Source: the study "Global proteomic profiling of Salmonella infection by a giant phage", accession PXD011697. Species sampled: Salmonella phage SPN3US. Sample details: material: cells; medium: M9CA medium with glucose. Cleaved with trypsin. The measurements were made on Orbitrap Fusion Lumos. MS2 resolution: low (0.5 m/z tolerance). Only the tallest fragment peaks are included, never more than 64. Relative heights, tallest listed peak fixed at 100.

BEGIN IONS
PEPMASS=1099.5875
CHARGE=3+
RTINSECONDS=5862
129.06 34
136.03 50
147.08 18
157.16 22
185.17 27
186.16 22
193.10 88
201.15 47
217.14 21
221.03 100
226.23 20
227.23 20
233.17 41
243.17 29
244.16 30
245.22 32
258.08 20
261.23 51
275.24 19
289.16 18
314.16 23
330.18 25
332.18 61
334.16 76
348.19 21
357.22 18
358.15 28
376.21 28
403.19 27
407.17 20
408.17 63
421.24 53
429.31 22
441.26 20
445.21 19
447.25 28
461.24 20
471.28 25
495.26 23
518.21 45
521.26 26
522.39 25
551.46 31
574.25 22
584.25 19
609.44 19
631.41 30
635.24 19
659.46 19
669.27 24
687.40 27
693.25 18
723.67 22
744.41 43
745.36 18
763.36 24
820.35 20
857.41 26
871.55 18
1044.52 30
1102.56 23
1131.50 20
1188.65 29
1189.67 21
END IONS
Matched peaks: 147.08: y1 +K | 332.18: y2 +K[Carbamidomethyl] | 447.25: y3 +D | 631.41: y5 +LA | 744.41: y6 +L | 857.41: y7 +I | 551.46: y9^2 +PF | 1188.65: y10 +S | 659.46: y11^2 +E | 221.03: b2 +GY | 334.16: b3 +L | 421.24: b4 +S | 820.35: b15^2 | 129.06: y1-H2O | 314.16: y2-H2O | 403.19: b4-H2O | 193.10: a2 | 518.21: y4 or b5 | 136.03: imm(Y) | 745.36: y6 iso1 | 1189.67: y10 iso1
Best hit: GYLSPYFINKPETGAVELESPFILLADK[Carbamidomethyl]K
Estimated probability: 70%
Next best: none in contention
Observed mass: 3295.741 Da